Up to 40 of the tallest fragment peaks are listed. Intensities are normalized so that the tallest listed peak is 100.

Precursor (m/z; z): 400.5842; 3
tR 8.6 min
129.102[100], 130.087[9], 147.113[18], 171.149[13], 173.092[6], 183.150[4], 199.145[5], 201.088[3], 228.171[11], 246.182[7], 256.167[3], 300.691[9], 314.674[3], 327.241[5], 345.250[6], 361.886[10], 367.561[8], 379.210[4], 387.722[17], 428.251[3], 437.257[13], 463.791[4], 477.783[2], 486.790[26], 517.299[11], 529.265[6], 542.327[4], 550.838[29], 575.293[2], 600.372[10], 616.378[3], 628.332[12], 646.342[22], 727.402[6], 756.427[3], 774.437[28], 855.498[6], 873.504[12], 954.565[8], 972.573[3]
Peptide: VKVVKEGDVVK
Assignment confidence: almost certain, 99%
Modifications: none
Chemical formula: C54H98N14O16
Calculated mass: 1198.7285 Da
Matched intensity: 87%
Protein's organism: Methanococcus maripaludis
Neutral mass: 1198.731 Da
Annotated peaks:
m/z 129.102: y(1)-H2O
m/z 130.087: y(1)-NH3
m/z 147.113: y(1)
m/z 171.149: int VV-CO
m/z 199.145: int VV
m/z 228.171: b(2)
m/z 246.182: y(2)
m/z 327.241: b(3)
m/z 345.250: y(3)
m/z 367.561: y(10)^3
m/z 379.210: y(7)-NH3^2
m/z 387.722: y(7)^2
m/z 428.251: b(8)^2
m/z 437.257: y(8)^2
m/z 477.783: b(9)^2
m/z 486.790: y(9)^2
m/z 517.299: y(5)
m/z 542.327: y(10)-NH3^2
m/z 550.838: y(10)^2
m/z 600.372: prec^2
m/z 628.332: y(6)-H2O
m/z 646.342: y(6)
m/z 756.427: y(7)-H2O
m/z 774.437: y(7)
m/z 855.498: b(8)
m/z 873.504: y(8)
m/z 954.565: b(9)
m/z 972.573: y(9)

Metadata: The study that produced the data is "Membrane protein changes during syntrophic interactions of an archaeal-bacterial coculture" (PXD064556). The study's record names Nitratidesulfovibrio vulgaris str. Hildenborough and Methanococcus maripaludis S2. The sample: treatment: monoculture; material: whole cells; medium: CCMA medium, anaerobic, 37 °C; time: stationary phase. The proteins underwent trypsin digestion. Mass spectrometer Orbitrap Exploris 480, fragmentation HCD.